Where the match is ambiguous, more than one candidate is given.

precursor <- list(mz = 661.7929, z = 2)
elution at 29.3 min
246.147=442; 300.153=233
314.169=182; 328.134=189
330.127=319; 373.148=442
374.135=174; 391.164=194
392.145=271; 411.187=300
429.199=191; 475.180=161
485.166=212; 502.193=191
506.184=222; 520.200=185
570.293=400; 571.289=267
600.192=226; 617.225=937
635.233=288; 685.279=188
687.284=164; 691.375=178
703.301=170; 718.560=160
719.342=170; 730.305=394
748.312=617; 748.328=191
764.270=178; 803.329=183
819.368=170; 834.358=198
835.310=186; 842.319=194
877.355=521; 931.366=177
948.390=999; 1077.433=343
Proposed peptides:
1. ENFEDLEAEVQ: 99%
Chemical formula: C56H83N13O24 | Calculated mass: 1321.5674 Da | Error: +2.9 ppm | Explained intensity: 64% | Cleavages seen: 7 of 10 | Protein match: Atypical kinase COQ8A, mitochondrial (Coq8a, Q60936) | Organism: Mus musculus | Order not fixed by the main ion series: E1-F3, V10-Q11
Peak annotations:
ion	m/z
y2	246.147
internal-AEV	300.153
internal-LEA	314.169
internal-EAE	330.127
b3-H2O	373.148
b3-NH3	374.135
b3	391.164
internal-FED	392.145
y4-NH3	429.199
b4-H2O	502.193
internal-NFED	506.184
b4	520.200
b5-H2O	617.225
b5	635.233
b6-H2O	730.305
b6	748.312
b7	877.355
b8-NH3	931.366
b8	948.390
b9	1077.433

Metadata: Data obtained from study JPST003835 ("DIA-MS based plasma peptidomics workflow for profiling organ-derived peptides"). The sample is from Mus musculus. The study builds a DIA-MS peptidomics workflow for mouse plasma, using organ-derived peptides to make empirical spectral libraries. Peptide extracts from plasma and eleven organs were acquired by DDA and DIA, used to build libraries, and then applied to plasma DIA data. Conditions of this sample: material: muscle; extract: endogenous peptide extract. Digestion enzyme: none used. Analysis was carried out on timsTOF HT.